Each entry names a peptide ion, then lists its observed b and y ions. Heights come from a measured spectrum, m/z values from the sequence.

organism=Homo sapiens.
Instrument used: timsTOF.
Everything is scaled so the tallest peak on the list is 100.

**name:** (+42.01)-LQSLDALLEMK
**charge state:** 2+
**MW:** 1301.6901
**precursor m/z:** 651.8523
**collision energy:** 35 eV
278.153 | 63% [y2]
284.160 | 84% [b2]
371.193 | 55% [b3]
407.196 | 56% [y3]
520.280 | 45% [y4]
599.304 | 32% [b5]
633.364 | 62% [y5]
670.341 | 27% [b6]
704.401 | 65% [y6]
783.425 | 62% [b7]
819.428 | 22% [y7]
896.509 | 34% [b8]
932.512 | 38% [y8]
1019.544 | 100% [y9]
1147.603 | 26% [y10]

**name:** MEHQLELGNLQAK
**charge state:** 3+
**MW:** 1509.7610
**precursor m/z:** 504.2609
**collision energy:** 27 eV
218.150 | 76% [y2]
320.150 | 52% [b5++]
346.208 | 22% [y3]
372.224 | 41% [y7++]
384.671 | 68% [b6++]
398.149 | 44% [b3]
459.293 | 38% [y4]
493.287 | 54% [y9++]
526.208 | 46% [b4]
573.336 | 46% [y5]
583.287 | 65% [b10++]
630.357 | 100% [y6]
639.292 | 20% [b5]
690.367 | 20% [y12++]
743.441 | 15% [y7]
768.334 | 87% [b6]
872.484 | 22% [y8]
881.419 | 21% [b7]
938.440 | 22% [b8]
1052.483 | 13% [b9]
1113.626 | 15% [y10]

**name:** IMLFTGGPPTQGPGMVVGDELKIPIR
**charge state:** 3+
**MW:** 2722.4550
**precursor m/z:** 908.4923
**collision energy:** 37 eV
245.132 | 60% [b2]
358.216 | 47% [b3]
385.256 | 34% [y3]
498.340 | 71% [y4]
505.284 | 44% [b4]
520.809 | 60% [y9++]
606.332 | 95% [b5]
626.435 | 48% [y5]
663.353 | 86% [b6]
720.375 | 36% [b7]
762.434 | 63% [y14++]
790.945 | 64% [y15++]
854.974 | 86% [y16++]
868.561 | 39% [y7]
905.498 | 47% [y17++]
954.025 | 51% [y18++]
1002.551 | 82% [y19++]
1031.062 | 46% [y20++]
1040.610 | 14% [y9]
1059.572 | 45% [y21++]
1110.096 | 47% [y22++]
1139.678 | 38% [y10]
1170.110 | 53% [b23++]
1183.630 | 100% [y23++]
1240.172 | 87% [y24++]
1305.693 | 52% [y25++]

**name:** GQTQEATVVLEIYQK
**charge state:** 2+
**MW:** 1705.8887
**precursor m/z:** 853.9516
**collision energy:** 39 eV
275.171 | 59% [y2]
287.135 | 94% [b3]
415.194 | 34% [b4]
438.235 | 52% [y3]
544.236 | 31% [b5]
551.319 | 49% [y4]
615.273 | 25% [b6]
680.361 | 27% [y5]
716.321 | 46% [b7]
793.445 | 80% [y6]
815.389 | 34% [b8]
892.514 | 100% [y7]
914.458 | 34% [b9]
991.582 | 60% [y8]
1027.542 | 46% [b10]
1092.630 | 65% [y9]
1156.584 | 79% [b11]
1163.667 | 74% [y10]
1292.710 | 55% [y11]
1420.768 | 24% [y12]
1521.816 | 28% [y13]

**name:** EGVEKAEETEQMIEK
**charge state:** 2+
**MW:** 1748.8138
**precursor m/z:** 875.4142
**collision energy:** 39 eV
389.239 | 71% [y3]
520.280 | 90% [y4]
614.314 | 85% [b6]
648.339 | 78% [y5]
872.400 | 41% [b8]
1007.471 | 87% [y8]
1102.490 | 100% [b10]
1136.514 | 85% [y9]
1207.551 | 56% [y10]
1361.589 | 47% [b12]

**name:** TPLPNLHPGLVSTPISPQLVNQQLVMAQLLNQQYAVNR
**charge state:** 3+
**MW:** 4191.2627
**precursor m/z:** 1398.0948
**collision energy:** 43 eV
289.162 | 80% [y2]
388.230 | 96% [y3]
459.267 | 85% [y4]
622.331 | 83% [y5]
773.430 | 100% [b7]
992.491 | 42% [y8]
1031.588 | 56% [b20++]
1152.639 | 68% [b22++]
1322.745 | 79% [b25++]